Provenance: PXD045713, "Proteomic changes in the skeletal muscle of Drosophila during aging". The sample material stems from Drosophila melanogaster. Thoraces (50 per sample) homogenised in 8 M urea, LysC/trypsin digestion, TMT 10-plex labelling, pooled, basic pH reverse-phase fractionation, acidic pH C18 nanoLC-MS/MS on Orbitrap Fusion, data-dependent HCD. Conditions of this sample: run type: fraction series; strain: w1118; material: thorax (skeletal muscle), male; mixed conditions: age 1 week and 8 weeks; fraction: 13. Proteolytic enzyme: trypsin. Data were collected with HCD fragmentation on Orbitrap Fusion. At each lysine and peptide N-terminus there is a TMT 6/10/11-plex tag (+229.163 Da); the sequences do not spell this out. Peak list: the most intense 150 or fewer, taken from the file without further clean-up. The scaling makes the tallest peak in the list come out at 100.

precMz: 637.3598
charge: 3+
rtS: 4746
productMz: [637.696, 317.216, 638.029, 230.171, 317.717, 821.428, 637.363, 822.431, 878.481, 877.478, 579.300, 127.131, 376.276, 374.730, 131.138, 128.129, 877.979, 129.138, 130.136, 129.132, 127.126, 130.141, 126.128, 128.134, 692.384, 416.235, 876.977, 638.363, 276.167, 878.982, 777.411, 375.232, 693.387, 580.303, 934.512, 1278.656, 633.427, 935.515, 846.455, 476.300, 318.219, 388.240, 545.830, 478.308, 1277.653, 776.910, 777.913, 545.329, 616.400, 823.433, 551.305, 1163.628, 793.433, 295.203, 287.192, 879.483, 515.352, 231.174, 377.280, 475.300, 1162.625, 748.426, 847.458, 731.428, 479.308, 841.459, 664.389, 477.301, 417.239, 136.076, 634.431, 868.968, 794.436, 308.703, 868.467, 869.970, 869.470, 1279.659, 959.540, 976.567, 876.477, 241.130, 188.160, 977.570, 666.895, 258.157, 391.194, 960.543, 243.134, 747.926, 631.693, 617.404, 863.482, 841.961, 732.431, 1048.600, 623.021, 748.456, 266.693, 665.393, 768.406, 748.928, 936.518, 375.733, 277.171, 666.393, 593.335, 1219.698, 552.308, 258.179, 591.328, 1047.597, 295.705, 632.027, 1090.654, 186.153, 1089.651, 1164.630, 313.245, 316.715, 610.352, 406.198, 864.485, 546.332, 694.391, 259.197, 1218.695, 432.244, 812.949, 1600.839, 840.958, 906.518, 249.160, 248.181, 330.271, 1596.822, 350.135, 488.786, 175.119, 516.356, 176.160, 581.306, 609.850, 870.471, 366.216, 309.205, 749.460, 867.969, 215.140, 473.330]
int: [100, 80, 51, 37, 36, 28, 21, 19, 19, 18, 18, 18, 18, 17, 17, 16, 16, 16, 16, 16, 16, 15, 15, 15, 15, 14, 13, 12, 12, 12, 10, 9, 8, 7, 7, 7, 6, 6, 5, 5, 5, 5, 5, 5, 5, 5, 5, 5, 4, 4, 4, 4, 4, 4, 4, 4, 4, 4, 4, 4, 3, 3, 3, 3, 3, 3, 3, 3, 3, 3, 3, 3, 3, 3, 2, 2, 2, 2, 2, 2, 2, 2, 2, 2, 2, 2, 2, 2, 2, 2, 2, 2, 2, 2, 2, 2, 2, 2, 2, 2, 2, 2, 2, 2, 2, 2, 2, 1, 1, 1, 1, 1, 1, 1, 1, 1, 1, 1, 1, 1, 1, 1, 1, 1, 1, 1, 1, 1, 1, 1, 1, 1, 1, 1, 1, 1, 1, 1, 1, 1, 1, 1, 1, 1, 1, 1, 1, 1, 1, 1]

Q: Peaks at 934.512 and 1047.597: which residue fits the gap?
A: A difference of 113.085 is observed; it matches leucine or isoleucine (L/I), residue mass 113.084.

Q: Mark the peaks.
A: 126.128 reporter, 127.126 reporter, 127.131 reporter, 128.129 reporter, 128.134 reporter, 129.132 reporter, 129.138 reporter, 130.136 reporter, 130.141 reporter, 131.138 reporter, 136.076 imm(Y), 215.140 internal-LE-CO, 230.171 tag ion, 231.174 tag ion 13C, 243.134 internal-LE, 258.157 internal-TR, 258.179 y(2)-NH3²⁺, 259.197 a(1), 266.693 y(2)²⁺, 287.192 b(1), 308.703 y(3)-NH3²⁺, 309.205 y(3)-NH3²⁺ 13C, 317.216 y(3)²⁺, 317.717 y(3)²⁺ 13C, 318.219 y(3)²⁺ 13C2, 366.216 y(4)-NH3²⁺, 374.730 y(4)²⁺, 375.232 y(4)²⁺ 13C, 375.733 y(4)²⁺ 13C2, 376.276 y(1), 377.280 y(1) 13C, 388.240 a(2), 406.198 internal-EYL, 416.235 b(2), 417.239 b(2) 13C, 432.244 y(5)²⁺, 488.786 y(6)²⁺, 515.352 y(2)-NH3, 516.356 y(2)-NH3 13C, 545.329 y(7)²⁺, 545.830 y(7)²⁺ 13C, 546.332 y(7)²⁺ 13C2, 551.305 a(3), 552.308 a(3) 13C, 579.300 b(3), 580.303 b(3) 13C, 581.306 b(3) 13C2, 609.850 y(8)²⁺, 610.352 y(8)²⁺ 13C, 616.400 y(3)-NH3, 617.404 y(3)-NH3 13C, 633.427 y(3), 634.431 y(3) 13C, 637.363 precursor³⁺, 664.389 a(4), 665.393 a(4) 13C, 692.384 b(4), 693.387 b(4) 13C, 694.391 b(4) 13C2, 731.428 y(4)-NH3, 732.431 y(4)-NH3 13C, 747.926 y(10)²⁺, 748.426 y(10)²⁺ 13C, 748.456 y(4), 748.928 y(10)²⁺ 13C2, 749.460 y(4) 13C, 793.433 a(5), 794.436 a(5) 13C, 821.428 b(5), 822.431 b(5) 13C, 823.433 b(5) 13C2, 846.455 y(5)-NH3, 847.458 y(5)-NH3 13C, 863.482 y(5), 864.485 y(5) 13C, 906.518 a(6), 934.512 b(6), 935.515 b(6) 13C, 936.518 b(6) 13C2, 959.540 y(6)-NH3, 960.543 y(6)-NH3 13C, 976.567 y(6), 977.570 y(6) 13C, 1047.597 b(7), 1048.600 b(7) 13C, 1089.651 y(7), 1090.654 y(7) 13C, 1162.625 b(8), 1163.628 b(8) 13C, 1164.630 b(8) 13C2, 1218.695 y(8), 1219.698 y(8) 13C, 1277.653 b(9), 1278.656 b(9) 13C, 1279.659 b(9) 13C2

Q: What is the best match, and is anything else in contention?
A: GEYLEILDDTRK
Match confidence: 0.99
Runners-up: none found

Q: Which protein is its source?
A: Arouser, isoform A (aru, Q8IPW1), residues 711 to 722; number of other genes with the same peptide: 1.

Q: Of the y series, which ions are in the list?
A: y1, y2, y3, y4, y5, y6, y7, y8 and y10.

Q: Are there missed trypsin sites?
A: Yes; the enzyme missed 1, after R11.